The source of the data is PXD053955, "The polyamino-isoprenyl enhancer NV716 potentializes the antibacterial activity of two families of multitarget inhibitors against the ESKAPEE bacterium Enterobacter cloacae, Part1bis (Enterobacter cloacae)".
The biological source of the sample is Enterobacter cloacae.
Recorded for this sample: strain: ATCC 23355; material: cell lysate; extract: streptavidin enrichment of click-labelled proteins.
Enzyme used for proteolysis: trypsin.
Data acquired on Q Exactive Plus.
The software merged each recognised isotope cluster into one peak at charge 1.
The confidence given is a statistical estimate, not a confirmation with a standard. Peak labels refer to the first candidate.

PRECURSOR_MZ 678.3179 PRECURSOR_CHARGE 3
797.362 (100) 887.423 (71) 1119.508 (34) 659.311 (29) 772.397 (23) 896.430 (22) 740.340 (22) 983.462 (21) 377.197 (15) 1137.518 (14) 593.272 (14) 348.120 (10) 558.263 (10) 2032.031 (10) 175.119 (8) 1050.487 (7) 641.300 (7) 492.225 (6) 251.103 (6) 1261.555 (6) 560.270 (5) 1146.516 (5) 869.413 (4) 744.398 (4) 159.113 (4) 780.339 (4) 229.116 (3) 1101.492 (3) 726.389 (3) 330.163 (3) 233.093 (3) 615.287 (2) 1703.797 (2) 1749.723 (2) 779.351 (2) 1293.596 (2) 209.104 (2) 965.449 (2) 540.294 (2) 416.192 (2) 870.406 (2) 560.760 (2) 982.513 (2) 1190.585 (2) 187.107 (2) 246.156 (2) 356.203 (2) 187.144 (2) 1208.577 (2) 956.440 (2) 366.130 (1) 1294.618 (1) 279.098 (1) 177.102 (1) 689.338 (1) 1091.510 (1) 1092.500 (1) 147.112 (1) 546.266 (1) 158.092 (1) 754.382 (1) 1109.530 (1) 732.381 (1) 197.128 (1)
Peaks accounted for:
175.119: y1+
246.156: y2+
377.197: y3+
492.225: y4+
593.272: y5+
740.340: y6+
797.362: y7+
896.430: y8+
983.462: y9+
1146.516: y10+
1261.555: y11+
356.203: b3+
558.263: b5+
659.311: b6+
330.163: b6++
772.397: b7+
887.423: b8+
1050.487: b9+
1137.518: b10+
1293.596: b12+
158.092: y1-NH3+
779.351: y7-H2O+
780.339: y7-NH3+
965.449: y9-H2O+
641.300: b6-H2O+
754.382: b7-H2O+
869.413: b8-H2O+
1119.508: b10-H2O+
744.398: a7+
1109.530: a10+
159.113: SV-CO internal
187.107: SV internal
229.116: ID internal
233.093: YS-H2O internal
251.103: YS internal
279.098: DY internal
348.120: TDM internal
366.130: DYS internal
Proposed peptides:
#1 RQASDTIDYSVGFTDMAR (near certain)
PTMs: none
Monoisotopic mass: 2031.9320 Da
Precursor error: -0.1 ppm
Share of listed intensity explained: 89%
Bond coverage: 14 of 17
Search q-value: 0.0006
Organism: Enterobacter cloacae
Stretches of unproven order: R1-A3, S4-D5